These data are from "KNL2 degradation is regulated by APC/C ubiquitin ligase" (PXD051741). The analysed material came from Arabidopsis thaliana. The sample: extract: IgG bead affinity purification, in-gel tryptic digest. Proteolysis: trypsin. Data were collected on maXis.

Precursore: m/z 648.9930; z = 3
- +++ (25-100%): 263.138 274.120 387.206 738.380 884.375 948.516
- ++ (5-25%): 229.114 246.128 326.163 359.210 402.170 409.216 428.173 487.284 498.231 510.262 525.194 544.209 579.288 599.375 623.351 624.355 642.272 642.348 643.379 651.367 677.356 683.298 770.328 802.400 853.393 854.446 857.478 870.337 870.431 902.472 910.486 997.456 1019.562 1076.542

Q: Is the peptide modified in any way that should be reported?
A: No, none to report.

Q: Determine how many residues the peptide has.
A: Residue count: 17.

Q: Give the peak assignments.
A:
409.216	y3
428.173	b4
510.262	y4
525.194	b5-H2O
623.351	y5
642.272	b6
738.380	y6
770.328	b7
884.375	b8
948.516	y8
997.456	b9

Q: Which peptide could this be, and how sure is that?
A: PSQDDVQNLPIDITFSR (prob. 99%)

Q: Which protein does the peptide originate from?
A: CDK5RAP3 protein homolog (At5g06830, Q9FG23), residues 2 to 18; number of other genes with the same peptide: 2.

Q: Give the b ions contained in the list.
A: b4, b6, b7, b8 and b9.

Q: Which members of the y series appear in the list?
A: y3, y4, y5, y6 and y8.

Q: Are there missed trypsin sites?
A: None were missed.